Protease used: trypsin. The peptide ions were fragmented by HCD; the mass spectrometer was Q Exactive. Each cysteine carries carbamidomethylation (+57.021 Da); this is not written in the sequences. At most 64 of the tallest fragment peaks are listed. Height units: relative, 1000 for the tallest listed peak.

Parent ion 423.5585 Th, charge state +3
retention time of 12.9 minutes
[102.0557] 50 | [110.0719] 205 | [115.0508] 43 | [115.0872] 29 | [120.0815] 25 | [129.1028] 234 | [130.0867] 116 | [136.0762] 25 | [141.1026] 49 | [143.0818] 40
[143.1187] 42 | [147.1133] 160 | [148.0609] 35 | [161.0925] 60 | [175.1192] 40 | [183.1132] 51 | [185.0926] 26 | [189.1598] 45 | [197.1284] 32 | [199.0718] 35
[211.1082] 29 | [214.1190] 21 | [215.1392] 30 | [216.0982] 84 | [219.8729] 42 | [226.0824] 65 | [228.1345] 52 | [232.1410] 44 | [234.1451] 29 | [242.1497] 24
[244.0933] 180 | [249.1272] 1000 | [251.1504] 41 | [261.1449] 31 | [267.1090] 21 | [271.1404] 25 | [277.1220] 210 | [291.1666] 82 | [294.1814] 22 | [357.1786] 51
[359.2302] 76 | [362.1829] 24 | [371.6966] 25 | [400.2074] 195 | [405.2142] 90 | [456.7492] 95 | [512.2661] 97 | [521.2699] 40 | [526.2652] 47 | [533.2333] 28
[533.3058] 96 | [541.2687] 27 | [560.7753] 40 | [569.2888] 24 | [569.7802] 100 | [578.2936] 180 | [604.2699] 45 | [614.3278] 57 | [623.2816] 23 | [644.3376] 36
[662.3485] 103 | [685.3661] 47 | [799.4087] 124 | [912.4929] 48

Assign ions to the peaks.
y1 +K: 147.1133
y2 +S: 234.1451
y3 +G: 291.1666
y4 +K[+114.0429]: 533.3058
y5 +E: 662.3485
y6 +H: 799.4087
y6++: 400.2074
y7 +L: 912.4929
y7++: 456.7492
y8++ +E: 521.2699
y9++ +N: 578.2936
b2 +IN: 228.1345
b3 +E: 357.1786
y1-H2O: 129.1028
y1-NH3: 130.0867
y5-H2O: 644.3376
y8-H2O++: 512.2661
y9-H2O++: 569.2888
y9-NH3++: 569.7802
b2-NH3: 211.1082
immonium E: 102.0557
immonium H: 110.0719

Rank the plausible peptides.
INELHEK[+114.0429]GSK
Reliability: 0.99

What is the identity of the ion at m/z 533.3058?
You are looking at y4 at m/z 533.3058, which corresponds to the last 4 residues (KGSK), charge 1+.